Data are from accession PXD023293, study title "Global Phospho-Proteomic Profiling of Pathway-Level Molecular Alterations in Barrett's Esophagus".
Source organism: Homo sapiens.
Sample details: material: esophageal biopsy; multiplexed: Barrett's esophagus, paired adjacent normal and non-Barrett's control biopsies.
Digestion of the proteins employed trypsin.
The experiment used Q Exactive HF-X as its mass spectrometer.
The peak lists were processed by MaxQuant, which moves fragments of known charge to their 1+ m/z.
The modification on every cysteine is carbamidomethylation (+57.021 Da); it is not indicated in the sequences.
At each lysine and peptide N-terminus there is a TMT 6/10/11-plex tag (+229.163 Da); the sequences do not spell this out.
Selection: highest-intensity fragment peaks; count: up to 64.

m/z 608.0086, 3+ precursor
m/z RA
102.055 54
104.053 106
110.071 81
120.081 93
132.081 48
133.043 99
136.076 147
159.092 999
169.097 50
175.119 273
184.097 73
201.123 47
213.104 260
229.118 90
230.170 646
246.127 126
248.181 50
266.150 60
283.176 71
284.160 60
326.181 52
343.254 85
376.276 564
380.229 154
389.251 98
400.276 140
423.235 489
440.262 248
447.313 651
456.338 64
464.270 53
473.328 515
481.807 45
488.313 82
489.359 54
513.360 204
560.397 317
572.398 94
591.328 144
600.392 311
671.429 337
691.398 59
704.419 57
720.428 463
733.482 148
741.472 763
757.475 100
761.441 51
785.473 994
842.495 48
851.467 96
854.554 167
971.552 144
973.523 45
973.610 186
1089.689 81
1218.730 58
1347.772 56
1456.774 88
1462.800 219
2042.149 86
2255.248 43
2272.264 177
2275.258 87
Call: GISLANWMCLAK
Certainty: fairly high, 95%
PTMs: only the fixed ones
Formula: C76[13C]8H138N18[15N]2O20S2
Intensity explained: 49%
Backbone bonds with an ion: 9 of 11
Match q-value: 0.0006
From protein: Lysozyme C (LYZ, P61626)
Taxon: Homo sapiens
Annotated peaks:
376.276  y1
447.313  y2
560.397  y3
720.428  y4
851.467  y5
400.276  b2
600.392  b4
671.429  b5
785.473  b6
971.552  b7
572.398  a4
757.475  a6
201.123  int(IS)
104.053  imm. M
133.043  imm. C(cam)
159.092  imm. W
230.170  cleaved tag